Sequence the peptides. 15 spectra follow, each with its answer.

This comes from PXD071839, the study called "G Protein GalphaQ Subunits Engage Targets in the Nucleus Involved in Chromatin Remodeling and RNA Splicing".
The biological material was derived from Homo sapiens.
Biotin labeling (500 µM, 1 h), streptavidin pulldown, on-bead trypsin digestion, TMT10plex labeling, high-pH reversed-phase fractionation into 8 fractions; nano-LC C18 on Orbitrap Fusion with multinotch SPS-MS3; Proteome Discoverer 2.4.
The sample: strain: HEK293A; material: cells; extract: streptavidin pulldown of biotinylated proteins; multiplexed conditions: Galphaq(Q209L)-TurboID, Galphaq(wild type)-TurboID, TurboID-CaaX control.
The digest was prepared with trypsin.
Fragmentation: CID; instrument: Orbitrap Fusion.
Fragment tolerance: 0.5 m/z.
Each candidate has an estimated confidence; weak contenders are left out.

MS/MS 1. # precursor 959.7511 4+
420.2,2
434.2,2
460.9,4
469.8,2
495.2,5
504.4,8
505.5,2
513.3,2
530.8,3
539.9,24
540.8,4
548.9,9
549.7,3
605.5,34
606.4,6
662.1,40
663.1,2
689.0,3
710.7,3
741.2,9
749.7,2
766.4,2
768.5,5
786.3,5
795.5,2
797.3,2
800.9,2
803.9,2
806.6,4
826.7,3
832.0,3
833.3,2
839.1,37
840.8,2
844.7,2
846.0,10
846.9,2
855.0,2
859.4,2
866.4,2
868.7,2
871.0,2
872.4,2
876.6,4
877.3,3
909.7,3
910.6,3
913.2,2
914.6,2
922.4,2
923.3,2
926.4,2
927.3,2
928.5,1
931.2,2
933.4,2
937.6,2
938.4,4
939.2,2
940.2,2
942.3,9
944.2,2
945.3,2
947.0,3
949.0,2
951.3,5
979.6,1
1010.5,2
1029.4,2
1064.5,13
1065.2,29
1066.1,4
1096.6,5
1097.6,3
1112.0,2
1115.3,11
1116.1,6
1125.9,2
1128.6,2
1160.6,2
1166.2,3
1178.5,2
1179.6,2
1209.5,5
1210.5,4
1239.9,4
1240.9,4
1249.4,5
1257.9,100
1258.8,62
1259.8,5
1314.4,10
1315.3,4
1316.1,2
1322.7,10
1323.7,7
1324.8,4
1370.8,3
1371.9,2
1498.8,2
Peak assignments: y14^2 1064.5, y15^2 1115.3, y18^2 1257.9, y18^3 839.1, y19^2 1314.4, b5 766.4, b7 938.4, b9 1096.6, b9^2 548.9, b10^2 605.5, b11 1322.7, b11^2 662.1, b15^2 855.0, b17^2 947.0, b15-H2O^2 846.0, b11 isotope 1323.7
Potential peptides:
1. [TMTpro]-DSGSDTASAIIPSTTPSVDSDDESVVK[TMTpro]DK[TMTpro] 90%

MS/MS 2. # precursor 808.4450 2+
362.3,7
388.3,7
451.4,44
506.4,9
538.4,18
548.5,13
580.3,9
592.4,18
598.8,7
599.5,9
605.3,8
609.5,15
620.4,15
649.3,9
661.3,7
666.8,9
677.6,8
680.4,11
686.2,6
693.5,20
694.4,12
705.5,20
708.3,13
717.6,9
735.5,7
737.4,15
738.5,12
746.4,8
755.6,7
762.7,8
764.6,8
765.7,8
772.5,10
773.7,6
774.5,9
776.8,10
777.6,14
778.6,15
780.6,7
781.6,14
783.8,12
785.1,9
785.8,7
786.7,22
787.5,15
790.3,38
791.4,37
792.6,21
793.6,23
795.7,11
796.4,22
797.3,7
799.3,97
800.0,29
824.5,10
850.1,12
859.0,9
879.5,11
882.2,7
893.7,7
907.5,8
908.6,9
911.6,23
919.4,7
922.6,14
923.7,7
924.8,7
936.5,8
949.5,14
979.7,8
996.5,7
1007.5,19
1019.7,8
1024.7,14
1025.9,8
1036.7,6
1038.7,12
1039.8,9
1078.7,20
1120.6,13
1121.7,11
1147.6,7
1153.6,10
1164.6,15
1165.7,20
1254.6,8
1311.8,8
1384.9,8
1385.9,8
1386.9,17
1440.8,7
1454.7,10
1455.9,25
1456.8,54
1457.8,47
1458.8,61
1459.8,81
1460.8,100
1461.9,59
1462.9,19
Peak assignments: y1 451.4, y2 538.4, y3 609.5, y4 680.4, y5 737.4, y6 824.5, y7 911.6, y8 1024.7, y9 1153.6, y10 1254.6, b1 362.3, b3 592.4, b4 705.5, b6 879.5, b7 936.5, b8 1007.5, b9 1078.7, b10 1165.7, y7-H2O 893.7, b5-H2O 774.5, b10-H2O 1147.6, a8 979.7, precursor-H2O^2 799.3
Potential peptides:
1. [TMTpro]-GTEISSGAASK[TMTpro] 90%

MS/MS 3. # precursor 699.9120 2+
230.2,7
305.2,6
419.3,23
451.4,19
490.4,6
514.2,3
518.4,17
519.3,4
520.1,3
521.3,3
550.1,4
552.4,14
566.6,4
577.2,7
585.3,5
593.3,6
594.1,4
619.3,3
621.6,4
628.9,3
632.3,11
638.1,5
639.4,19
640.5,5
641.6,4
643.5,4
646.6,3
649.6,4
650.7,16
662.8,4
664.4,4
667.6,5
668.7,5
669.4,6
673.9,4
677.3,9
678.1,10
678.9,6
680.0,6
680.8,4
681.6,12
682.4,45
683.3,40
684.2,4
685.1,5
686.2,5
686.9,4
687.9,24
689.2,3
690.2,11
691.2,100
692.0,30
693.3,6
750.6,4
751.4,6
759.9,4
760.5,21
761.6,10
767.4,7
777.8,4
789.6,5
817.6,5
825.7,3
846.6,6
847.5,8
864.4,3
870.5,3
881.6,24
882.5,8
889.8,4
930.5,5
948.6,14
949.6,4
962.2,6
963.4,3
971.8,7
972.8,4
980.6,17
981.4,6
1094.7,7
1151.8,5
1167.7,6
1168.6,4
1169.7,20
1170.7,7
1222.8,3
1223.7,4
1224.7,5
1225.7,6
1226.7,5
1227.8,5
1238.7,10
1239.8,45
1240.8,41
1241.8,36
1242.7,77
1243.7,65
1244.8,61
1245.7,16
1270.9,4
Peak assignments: y1 451.4, y2 552.4, y3 639.4, y5 881.6, y6 980.6, b1 419.3, b2 518.4, b3 632.3, b4 760.5, b5 847.5, b6 948.6, b6-H2O 930.5, a2 490.4, precursor-H2O^2 691.2, b2 isotope 519.3, y3 isotope 640.5, b4 isotope 761.6, y5 isotope 882.5, b6 isotope 949.6, y6 isotope 981.4
Potential peptides:
1. [TMTpro]-NVNQSTK[TMTpro] 99%

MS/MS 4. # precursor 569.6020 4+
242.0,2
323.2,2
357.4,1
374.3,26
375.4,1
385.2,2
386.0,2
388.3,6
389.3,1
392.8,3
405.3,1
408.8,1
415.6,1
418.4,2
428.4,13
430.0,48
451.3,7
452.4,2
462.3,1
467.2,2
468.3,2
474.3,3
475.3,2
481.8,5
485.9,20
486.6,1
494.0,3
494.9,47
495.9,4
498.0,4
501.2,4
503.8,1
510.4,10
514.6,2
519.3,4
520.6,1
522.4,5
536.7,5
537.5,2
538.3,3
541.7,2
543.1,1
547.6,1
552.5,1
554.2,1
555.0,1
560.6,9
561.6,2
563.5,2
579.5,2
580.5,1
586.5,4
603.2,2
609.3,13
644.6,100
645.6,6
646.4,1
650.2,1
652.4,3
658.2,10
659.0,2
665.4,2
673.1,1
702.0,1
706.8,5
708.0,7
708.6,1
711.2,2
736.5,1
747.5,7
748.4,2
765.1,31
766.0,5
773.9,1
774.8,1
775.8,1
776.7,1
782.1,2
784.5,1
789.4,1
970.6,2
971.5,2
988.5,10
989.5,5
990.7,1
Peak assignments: y1 451.3, y2 522.4, y4 747.5, y4^2 374.3, y7 988.5, y7^2 494.9, y10^2 782.1, b2 519.3, b6^2 428.4, b7^2 644.6, b10^2 765.1, y7-H2O 970.6, y7-H2O^2 485.9, y1 isotope 452.4, y4 isotope 748.4, y7-H2O isotope 971.5, y7 isotope 989.5
Potential peptides:
1. [TMTpro]-ITPPAAK[TMTpro]PGSPQAK[TMTpro] 99%

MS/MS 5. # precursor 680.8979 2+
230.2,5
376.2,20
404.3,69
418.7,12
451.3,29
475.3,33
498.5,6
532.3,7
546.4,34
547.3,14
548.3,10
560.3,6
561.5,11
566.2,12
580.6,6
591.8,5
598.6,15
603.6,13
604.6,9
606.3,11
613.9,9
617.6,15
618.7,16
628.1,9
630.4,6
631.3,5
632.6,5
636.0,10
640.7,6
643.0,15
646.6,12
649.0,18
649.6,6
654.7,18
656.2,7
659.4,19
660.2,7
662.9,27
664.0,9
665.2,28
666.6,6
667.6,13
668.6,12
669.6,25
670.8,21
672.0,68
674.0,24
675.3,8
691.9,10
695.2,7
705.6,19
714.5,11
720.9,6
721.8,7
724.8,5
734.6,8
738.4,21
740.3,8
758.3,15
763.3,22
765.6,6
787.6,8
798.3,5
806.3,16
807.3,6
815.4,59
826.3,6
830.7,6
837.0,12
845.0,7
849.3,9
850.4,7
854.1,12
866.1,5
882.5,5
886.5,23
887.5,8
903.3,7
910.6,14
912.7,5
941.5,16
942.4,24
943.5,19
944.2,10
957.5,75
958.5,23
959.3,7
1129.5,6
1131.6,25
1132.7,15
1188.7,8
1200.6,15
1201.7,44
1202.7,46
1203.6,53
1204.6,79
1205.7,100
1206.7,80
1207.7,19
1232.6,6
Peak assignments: y1 451.3, y3 758.3, y4 815.4, y5 886.5, y6 957.5, b1 404.3, b2 475.3, b3 546.4, b5 763.3, y4-NH3 798.3, a1 376.2, a6 882.5, precursor-H2O^2 672.0, b3 isotope 547.3, y5 isotope 887.5, y6 isotope 958.5
Potential peptides:
1. [TMTpro]-VAAGC[Carbamidomethyl]FK[TMTpro] 99%

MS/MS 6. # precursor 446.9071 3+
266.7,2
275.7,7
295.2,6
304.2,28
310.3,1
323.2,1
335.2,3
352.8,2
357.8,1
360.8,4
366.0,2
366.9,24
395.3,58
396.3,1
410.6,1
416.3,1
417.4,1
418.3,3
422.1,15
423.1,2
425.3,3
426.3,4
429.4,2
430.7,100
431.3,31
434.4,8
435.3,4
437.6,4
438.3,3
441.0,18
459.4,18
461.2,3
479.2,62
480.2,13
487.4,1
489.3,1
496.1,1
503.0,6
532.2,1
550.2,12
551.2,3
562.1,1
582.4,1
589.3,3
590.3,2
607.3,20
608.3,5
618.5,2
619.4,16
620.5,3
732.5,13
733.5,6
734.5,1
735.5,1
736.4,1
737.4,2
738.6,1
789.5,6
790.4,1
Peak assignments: y2 335.2, y4 479.2, y5 550.2, y5^2 275.7, y6 607.3, y6^2 304.2, y7^2 360.8, b1 418.3, b4 619.4, b5 732.5, b5^2 366.9, b6 789.5, b6^2 395.3, b7^2 430.7, b8^2 459.4, b9^2 503.0, y6-H2O 589.3, y6-H2O^2 295.2, y3 or b7-H2O^2 422.1, precursor-H2O^3 441.0, y4 isotope 480.2, y5 isotope 551.2, y6 isotope 608.3, b4 isotope 620.5, b5 isotope 733.5, b6 isotope 790.4
Potential peptides:
1. [TMTpro]-LSGGLGAGSC[Carbamidomethyl]R 99%

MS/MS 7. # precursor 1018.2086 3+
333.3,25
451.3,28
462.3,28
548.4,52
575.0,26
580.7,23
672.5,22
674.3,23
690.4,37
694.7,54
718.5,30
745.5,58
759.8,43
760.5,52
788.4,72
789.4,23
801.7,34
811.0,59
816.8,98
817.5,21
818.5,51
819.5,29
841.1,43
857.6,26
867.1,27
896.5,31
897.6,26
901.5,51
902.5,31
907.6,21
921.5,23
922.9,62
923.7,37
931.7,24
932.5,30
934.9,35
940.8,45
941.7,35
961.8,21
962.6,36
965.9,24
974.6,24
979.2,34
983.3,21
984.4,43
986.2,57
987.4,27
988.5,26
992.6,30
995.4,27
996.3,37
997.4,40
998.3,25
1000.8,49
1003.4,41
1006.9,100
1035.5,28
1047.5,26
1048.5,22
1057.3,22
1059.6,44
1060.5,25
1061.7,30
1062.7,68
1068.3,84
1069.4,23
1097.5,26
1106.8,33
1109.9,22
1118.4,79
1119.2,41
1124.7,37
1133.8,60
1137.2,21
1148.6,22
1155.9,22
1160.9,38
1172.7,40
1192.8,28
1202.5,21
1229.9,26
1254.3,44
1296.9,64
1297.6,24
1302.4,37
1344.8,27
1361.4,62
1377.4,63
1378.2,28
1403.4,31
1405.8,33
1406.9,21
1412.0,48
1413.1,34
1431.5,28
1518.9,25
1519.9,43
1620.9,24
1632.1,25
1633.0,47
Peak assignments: y3 333.3, y4 462.3, y6 690.4, y7 818.5, y9 1062.7, y18^2 1003.4, y20^2 1124.7, y23^2 1254.3, b4 718.5, b7 1047.5, b8 1160.9, b11 1405.8, b12 1518.9, b12^2 759.8, b13 1632.1, b13^2 816.8, b14^2 867.1, b16^2 996.3, b17^2 1061.7, b18^2 1118.4, b15^2 or y8 931.7, y7 isotope 819.5, b11 isotope 1406.9
Potential peptides:
1. [TMTpro]-QITASELLSSAIITEEMLQDLETGR 99%

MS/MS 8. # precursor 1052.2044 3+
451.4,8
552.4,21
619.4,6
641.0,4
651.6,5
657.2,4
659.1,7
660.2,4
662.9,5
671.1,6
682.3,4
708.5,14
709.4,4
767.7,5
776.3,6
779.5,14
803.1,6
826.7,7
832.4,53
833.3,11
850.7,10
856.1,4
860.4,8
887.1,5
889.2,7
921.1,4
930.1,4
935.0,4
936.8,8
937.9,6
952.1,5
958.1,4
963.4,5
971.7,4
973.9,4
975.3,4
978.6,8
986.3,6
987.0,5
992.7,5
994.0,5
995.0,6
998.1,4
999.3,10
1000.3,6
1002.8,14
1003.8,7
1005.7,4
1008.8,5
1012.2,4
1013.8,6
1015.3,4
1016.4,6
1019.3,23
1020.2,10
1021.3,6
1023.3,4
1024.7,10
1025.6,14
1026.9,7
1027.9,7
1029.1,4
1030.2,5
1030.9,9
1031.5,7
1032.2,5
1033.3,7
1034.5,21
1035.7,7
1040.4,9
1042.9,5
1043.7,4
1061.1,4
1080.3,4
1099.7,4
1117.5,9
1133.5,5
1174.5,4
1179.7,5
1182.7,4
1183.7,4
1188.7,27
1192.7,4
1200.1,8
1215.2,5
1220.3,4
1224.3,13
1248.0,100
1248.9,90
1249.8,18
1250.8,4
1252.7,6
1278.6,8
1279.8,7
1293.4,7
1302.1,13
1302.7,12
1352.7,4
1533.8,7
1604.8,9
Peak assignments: y1 451.4, y2 552.4, y3 651.6, y4 708.5, y5 779.5, y6 850.7, y7 978.6, b3 619.4, b6 1005.7, b7 1133.5, b11 1533.8, b12 1604.8, b14^2 860.4, b23^2 1224.3, b24^2 1252.7, b25^2 1302.1, b26^2 1352.7, y23^2 or b22^2 1188.7, y4 isotope 709.4
Potential peptides:
1. [TMTpro]-NTVC[Carbamidomethyl]PEQSEALAGGSAGDGAQAAGVTK[TMTpro] 99%

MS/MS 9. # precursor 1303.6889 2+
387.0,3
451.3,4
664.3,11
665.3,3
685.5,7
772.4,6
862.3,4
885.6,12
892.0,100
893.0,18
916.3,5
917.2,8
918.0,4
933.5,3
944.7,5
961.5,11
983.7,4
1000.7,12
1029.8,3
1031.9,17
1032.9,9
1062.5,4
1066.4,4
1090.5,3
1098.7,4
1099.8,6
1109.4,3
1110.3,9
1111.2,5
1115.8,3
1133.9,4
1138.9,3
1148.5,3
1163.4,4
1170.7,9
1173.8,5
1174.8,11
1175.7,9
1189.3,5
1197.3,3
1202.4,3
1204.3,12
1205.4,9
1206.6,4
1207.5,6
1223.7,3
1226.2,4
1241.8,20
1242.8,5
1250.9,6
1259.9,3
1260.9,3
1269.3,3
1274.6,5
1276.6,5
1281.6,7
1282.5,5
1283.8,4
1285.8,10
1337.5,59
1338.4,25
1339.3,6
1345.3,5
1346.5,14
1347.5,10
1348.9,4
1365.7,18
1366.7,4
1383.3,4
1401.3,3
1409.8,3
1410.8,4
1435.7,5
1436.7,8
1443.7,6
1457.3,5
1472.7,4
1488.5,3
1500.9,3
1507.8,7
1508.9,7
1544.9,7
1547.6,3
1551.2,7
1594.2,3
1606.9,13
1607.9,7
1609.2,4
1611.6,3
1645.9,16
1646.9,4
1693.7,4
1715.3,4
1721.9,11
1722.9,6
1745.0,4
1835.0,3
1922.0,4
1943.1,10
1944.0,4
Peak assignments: y1 451.3, y3 685.5, y4 772.4, y5 885.6, y6 1000.7, y7 1099.8, y8 1170.7, y9 1241.8, y12 1544.9, y13 1645.9, y14 1745.0, y16 1943.1, b3 664.3, b6 961.5, b7 1062.5, b10 1365.7, b11 1436.7, b12 1507.8, b13 1606.9, b14 1721.9, b15 1835.0, b16 1922.0, y9-H2O 1223.7, a6 933.5, b3 isotope 665.3, y9 isotope 1242.8, b10 isotope 1366.7, b12 isotope 1508.9, b13 isotope 1607.9, y13 isotope 1646.9, b14 isotope 1722.9, y16 isotope 1944.0
Potential peptides:
1. [TMTpro]-ETEPTVTTSDAAVDLSSFK[TMTpro] 99%

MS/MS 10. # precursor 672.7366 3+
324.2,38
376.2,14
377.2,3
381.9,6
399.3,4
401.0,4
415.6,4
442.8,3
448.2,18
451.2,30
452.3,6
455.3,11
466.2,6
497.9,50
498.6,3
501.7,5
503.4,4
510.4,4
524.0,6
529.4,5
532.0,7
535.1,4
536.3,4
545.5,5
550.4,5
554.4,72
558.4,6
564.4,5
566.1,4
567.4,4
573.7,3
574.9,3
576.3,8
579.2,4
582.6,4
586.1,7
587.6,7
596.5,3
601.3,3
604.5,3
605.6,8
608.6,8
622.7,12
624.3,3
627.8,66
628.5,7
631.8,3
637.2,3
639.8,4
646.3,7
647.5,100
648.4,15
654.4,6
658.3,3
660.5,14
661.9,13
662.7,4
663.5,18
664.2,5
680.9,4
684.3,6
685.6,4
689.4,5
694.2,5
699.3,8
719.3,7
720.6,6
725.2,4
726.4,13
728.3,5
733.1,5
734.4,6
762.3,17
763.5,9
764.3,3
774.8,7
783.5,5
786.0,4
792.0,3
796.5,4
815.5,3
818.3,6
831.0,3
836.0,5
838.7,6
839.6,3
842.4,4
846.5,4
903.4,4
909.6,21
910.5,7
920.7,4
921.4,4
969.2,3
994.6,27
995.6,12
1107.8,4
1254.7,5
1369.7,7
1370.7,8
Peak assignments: y1 451.2, y2 550.4, y3 647.5, y3^2 324.2, y4 762.3, y5 909.6, y5^2 455.3, y9^2 663.5, b2 503.4, b6^2 448.2, b7 994.6, b7^2 497.9, b8 1107.8, b8^2 554.4, b9 1254.7, b9^2 627.8, b10 1369.7, a1 376.2, y1 isotope 452.3, y3 isotope 648.4, y4 isotope 763.5, y5 isotope 910.5, b7 isotope 995.6
Potential peptides:
1. [TMTpro]-VVSTFGVIFDPVK[TMTpro] 99%

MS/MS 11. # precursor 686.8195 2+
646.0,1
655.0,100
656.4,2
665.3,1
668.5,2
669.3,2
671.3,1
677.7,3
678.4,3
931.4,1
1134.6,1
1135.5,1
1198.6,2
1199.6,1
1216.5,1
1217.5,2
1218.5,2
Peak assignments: b7 1198.6, precursor-H2O^2 677.7, b7 isotope 1199.6
Potential peptides:
1. [TMTpro]-HMEM[Oxidation]YADR 85%
2. [TMTpro]-HM[Oxidation]EMYADR 5%
The doubt is over which residue is modified.

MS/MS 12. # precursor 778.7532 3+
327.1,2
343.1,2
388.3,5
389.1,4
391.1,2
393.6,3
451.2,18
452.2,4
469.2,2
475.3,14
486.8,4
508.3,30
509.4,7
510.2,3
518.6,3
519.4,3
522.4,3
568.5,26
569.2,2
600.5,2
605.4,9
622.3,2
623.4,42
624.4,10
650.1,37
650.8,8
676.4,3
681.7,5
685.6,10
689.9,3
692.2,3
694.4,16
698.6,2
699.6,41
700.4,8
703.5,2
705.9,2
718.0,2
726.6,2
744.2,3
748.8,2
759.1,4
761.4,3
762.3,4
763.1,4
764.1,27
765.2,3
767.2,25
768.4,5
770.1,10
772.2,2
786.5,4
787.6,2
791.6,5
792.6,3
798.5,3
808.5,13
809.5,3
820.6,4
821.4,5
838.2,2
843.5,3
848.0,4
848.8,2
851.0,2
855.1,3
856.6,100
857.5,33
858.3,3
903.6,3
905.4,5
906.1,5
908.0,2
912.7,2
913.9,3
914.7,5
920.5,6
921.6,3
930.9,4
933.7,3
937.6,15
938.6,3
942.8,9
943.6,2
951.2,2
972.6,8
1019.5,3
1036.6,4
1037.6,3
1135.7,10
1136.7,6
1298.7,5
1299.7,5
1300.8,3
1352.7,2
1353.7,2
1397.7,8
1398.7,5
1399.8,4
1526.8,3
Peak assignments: y1 451.2, y2 508.3, y3 623.4, y4 694.4, y5 808.5, y6 937.6, y7 1036.6, y8^2 600.5, b2 475.3, b4 685.6, b5 786.5, b6 843.5, b7 972.6, b8 1135.7, b8^2 568.5, b9 1298.7, b9^2 650.1, b10 1397.7, b10^2 699.6, b11 1526.8, b11^2 764.1, b13^2 856.6, b15^2 942.8, y3-H2O 605.4, y4-H2O 676.4, y7-NH3 1019.5, y1 isotope 452.2, y2 isotope 509.4, y3 isotope 624.4, b5 isotope 787.6, y5 isotope 809.5, y6 isotope 938.6, y7 isotope 1037.6, b8 isotope 1136.7, b9 isotope 1299.7, b10 isotope 1398.7
Potential peptides:
1. [TMTpro]-GLPLTGEYYVENADGK[TMTpro] 99%

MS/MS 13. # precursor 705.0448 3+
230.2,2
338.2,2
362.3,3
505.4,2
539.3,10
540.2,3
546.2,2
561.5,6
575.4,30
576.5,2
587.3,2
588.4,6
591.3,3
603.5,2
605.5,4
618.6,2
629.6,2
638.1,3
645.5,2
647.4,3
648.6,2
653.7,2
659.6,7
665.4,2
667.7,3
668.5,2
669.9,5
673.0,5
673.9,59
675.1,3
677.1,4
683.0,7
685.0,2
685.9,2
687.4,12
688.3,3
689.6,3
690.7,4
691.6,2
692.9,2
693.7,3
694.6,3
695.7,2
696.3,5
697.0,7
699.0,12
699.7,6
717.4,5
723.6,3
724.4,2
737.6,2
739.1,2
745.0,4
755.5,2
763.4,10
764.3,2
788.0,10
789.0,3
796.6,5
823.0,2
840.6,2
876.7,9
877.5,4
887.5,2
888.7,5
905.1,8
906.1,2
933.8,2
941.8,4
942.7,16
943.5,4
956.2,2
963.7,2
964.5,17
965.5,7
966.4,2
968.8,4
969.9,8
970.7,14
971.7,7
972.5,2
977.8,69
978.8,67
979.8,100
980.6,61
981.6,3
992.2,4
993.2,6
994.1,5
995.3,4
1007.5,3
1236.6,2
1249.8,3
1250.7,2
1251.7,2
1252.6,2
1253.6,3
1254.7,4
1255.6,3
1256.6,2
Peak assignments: y4 539.3, y8 964.5, y9^2 699.0, y10^2 763.4, y12^2 876.7, b1 362.3, b3 588.4, b4 717.4, b5^2 575.4, b7^2 659.6, b8^2 723.6, b9^2 788.0, y4 isotope 540.2, y8 isotope 965.5
Potential peptides:
1. [TMTpro]-GPEEK[TMTpro]PAQESNYR 90%

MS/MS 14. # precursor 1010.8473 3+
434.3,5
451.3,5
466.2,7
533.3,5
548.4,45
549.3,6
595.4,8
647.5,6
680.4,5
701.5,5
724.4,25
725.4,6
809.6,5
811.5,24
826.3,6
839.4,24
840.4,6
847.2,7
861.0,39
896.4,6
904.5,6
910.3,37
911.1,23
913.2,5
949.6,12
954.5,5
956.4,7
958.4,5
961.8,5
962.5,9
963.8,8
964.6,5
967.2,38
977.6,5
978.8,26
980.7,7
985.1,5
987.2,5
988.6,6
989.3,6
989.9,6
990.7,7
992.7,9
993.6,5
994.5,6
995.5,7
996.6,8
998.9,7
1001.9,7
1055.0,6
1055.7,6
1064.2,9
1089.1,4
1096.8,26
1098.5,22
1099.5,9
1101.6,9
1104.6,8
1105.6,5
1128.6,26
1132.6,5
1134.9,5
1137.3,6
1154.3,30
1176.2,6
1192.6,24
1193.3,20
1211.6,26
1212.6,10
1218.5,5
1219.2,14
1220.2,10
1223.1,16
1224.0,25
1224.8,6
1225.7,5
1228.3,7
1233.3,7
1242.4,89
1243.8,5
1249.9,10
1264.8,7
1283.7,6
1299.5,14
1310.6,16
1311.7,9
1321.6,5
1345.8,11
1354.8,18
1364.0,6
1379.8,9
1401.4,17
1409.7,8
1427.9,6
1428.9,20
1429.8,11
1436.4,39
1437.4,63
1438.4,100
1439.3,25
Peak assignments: y1 451.3, y2 548.4, y3 647.5, y5 904.5, y7 1104.6, b6 949.6, b10 1379.8, b14^2 963.8, b16^2 1064.2, b17^2 1128.6, b18^2 1192.6, b19^2 1242.4, y2 isotope 549.3, y7 isotope 1105.6
Potential peptides:
1. [TMTpro]-GEEETVTTLDYSHC[Carbamidomethyl]SLEQVPK[TMTpro] 99%

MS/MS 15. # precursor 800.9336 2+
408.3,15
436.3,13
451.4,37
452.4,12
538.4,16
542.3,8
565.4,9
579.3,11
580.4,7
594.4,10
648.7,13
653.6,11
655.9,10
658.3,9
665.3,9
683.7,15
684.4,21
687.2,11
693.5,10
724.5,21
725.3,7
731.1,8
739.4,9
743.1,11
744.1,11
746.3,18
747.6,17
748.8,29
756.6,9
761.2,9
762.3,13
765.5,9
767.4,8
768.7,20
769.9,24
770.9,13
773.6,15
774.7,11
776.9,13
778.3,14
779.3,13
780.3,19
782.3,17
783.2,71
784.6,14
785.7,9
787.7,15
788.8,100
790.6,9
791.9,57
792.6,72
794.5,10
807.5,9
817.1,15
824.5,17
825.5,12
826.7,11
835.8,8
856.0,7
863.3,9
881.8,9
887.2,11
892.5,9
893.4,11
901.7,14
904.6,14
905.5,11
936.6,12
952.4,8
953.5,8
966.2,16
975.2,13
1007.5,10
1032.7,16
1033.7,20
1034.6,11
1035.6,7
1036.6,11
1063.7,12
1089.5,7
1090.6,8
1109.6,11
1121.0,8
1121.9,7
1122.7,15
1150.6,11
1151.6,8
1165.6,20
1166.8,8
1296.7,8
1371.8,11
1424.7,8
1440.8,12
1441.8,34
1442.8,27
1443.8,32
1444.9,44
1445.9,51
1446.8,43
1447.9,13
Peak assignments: y1 451.4, y2 565.4, y3 693.5, y4 807.5, y5 936.6, y6 1007.5, y8 1165.6, b1 436.3, b3 594.4, b4 665.3, b5 794.5, b7 1036.6, b8 1150.6, y7-H2O 1090.6, a1 408.3, precursor-H2O^2 791.9, y1 isotope 452.4, b8 isotope 1151.6, y8 isotope 1166.8
Potential peptides:
1. [TMTpro]-MGTAENQNK[TMTpro] 99%